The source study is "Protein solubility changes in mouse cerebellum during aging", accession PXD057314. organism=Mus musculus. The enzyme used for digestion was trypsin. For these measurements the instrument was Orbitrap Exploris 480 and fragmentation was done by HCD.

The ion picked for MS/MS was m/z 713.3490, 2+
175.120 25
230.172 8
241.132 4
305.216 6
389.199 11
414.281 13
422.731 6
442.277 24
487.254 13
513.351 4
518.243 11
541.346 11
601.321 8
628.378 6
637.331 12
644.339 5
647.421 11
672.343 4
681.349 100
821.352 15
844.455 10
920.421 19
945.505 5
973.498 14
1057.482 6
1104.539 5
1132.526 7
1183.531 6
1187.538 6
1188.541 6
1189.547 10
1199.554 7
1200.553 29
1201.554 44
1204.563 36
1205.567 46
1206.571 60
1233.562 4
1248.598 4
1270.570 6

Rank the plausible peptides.
[TMTpro]-HVSSEEMM[Oxidation]R
ID confidence: 90%
Next best: [TMTpro]-HVSSEEM[Oxidation]MR [5%]
These differ only in where the modification sits.

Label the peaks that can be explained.
175.120 [y1]; 442.277 [b1]; 541.346 [b2]; 628.378 [b3]; 844.455 [b5]; 422.731 [b5^2]; 973.498 [b6]; 487.254 [b6^2]; 1104.539 [b7]; 389.199 [y3-CH4SO]; 518.243 [y4-CH4SO]; 821.352 [y7-CH4SO]; 920.421 [y8-CH4SO]; 1233.562 [b8-H2O]; 414.281 [a1]; 513.351 [a2]; 945.505 [a6]; 681.349 [prec-CH4SO^2]; 305.216 [tag ion]

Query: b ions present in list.
b1, b2, b3, b5, b6 and b7.